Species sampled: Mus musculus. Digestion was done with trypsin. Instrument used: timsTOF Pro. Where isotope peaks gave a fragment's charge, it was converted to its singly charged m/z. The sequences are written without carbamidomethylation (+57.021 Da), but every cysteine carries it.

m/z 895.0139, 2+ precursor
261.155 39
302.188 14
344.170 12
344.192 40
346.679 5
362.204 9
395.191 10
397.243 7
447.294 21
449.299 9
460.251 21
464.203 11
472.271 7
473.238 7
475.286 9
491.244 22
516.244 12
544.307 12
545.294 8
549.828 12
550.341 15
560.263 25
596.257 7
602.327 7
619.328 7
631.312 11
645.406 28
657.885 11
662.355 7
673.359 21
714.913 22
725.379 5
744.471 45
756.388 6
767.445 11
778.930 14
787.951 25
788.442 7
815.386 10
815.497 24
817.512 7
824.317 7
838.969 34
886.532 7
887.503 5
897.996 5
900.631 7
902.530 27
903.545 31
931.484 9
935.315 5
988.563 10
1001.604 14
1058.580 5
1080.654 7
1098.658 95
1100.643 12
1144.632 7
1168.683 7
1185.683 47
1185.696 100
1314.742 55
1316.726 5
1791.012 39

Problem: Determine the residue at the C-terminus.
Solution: It is lysine (K).

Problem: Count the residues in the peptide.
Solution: It contains 16 residues.

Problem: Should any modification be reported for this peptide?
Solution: The answer is no.

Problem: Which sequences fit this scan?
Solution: ITFIESPVSAVITRQK, 99%

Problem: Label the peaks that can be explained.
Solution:
ion	m/z
b3-H2O	344.192
b3	362.204
a4	447.294
b4	475.286
y10^2+	549.828
y5	645.406
y12^2+	657.885
b6-H2O	673.359
y6	744.471
y14-H2O^2+	778.930
y14^2+	787.951
y7	815.497
b8	887.503
y8	902.530
y9	1001.604
y10-H2O	1080.654
y10	1098.658
b11	1144.632
y11-NH3	1168.683
y11	1185.696
y12	1314.742

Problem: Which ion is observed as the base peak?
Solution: The annotation at m/z 1185.696 is y11, which stands for the last 11 residues (SPVSAVITRQK), charge 1+.

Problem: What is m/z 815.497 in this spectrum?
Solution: The peak at m/z 815.497 is y7: the last 7 residues (AVITRQK), charge 1+.